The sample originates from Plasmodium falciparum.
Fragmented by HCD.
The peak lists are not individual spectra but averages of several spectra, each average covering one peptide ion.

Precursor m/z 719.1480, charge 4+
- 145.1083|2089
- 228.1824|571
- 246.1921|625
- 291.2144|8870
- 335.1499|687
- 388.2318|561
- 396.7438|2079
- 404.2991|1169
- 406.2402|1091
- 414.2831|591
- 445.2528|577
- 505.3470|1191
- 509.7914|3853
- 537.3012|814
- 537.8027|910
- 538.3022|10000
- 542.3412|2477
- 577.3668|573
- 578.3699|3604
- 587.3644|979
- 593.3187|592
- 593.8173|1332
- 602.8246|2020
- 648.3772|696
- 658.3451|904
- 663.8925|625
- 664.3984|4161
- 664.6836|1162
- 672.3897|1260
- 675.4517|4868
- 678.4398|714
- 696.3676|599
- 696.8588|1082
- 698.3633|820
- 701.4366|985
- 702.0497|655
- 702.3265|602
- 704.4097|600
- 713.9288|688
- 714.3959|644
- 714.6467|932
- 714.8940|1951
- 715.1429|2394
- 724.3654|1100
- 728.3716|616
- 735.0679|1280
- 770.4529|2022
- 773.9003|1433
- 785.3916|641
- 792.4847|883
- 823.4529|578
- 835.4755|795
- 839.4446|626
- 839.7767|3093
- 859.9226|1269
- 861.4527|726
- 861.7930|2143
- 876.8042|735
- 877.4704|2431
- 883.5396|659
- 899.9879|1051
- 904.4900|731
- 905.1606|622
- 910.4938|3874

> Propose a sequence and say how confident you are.
* [iTRAQ4plex]-VIGQEVIK[iTRAQ4plex]GDVNEEGPENK[iTRAQ4plex]DK[iTRAQ4plex] [0.99]

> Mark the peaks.
145.1083 [tag ion], 291.2144 [y1], 388.2318 [y2-H2O], 396.7438 [y4++], 406.2402 [y2], 414.2831 [b3], 445.2528 [int K[iTRAQ4plex]GD], 509.7914 [y6++], 538.3022 [y7++], 542.3412 [b4], 578.3699 [b8++], 593.8173 [y8-H2O++], 602.8246 [y8++], 658.3451 [y9-H2O++], 664.3984 [b10++], 678.4398 [y3], 702.0497 [y15+++], 713.9288 [b11++], 714.6467 [precursor-H2O++++], 714.8940 [precursor-NH3++++], 715.1429 [precursor-NH3++++ 13C], 724.3654 [y10++], 728.3716 [int PENK[iTRAQ4plex]D], 735.0679 [y16+++], 770.4529 [b6], 773.9003 [y11++], 792.4847 [y4], 823.4529 [b19+++], 835.4755 [b13++], 839.7767 [y19+++], 859.9226 [y13++], 861.7930 [b20+++], 877.4704 [y20+++], 883.5396 [b7], 899.9879 [b14++], 904.4900 [y5-NH3]

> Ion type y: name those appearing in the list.
y1, y2, y3, y4, y6, y7, y8, y10, y11, y13, y15, y16, y19 and y20.

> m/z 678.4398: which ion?
That peak, m/z 678.4398, is y3: the last 3 residues (KDK), charge 1+.

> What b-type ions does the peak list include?
b3, b4, b6, b7, b8, b10, b11, b13, b14, b19 and b20.